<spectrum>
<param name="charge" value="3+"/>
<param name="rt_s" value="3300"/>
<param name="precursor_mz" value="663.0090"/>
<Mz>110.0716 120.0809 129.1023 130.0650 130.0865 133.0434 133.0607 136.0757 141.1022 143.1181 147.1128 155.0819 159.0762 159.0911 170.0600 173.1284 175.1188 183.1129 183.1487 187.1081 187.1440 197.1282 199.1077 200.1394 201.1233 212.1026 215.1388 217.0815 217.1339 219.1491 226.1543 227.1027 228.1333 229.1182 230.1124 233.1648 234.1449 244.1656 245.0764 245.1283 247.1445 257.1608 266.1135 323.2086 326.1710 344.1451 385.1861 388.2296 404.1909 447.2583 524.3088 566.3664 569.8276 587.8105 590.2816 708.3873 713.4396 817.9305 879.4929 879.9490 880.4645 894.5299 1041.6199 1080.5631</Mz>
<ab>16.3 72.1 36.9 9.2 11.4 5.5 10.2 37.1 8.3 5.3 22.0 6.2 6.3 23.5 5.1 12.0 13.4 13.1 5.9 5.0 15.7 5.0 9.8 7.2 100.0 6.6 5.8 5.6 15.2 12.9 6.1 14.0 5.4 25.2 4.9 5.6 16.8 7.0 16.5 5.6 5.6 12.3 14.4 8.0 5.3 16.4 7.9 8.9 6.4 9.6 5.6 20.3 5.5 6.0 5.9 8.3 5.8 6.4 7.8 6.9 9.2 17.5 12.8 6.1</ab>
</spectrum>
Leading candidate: DLDEVLQTH[Carbamidomethyl]SVFVNVSK (confidence 0.70)
Measured neutral mass: 1986.005 Da
Explained peaks: 201.12 a2; 120.08 immonium F; 129.10 y1-H2O; 229.12 b2; 147.11 y1; 234.14 y2; 344.15 b3; 110.07 immonium H; 130.09 y1-NH3; 447.26 y4; 708.39 y12²⁺; 879.49 y8; 879.95 y15²⁺; 587.81 y10²⁺

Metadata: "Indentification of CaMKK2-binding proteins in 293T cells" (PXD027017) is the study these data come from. This sample is of Homo sapiens origin. Digestion was done with trypsin. For these measurements the instrument was Q Exactive and fragmentation was done by HCD.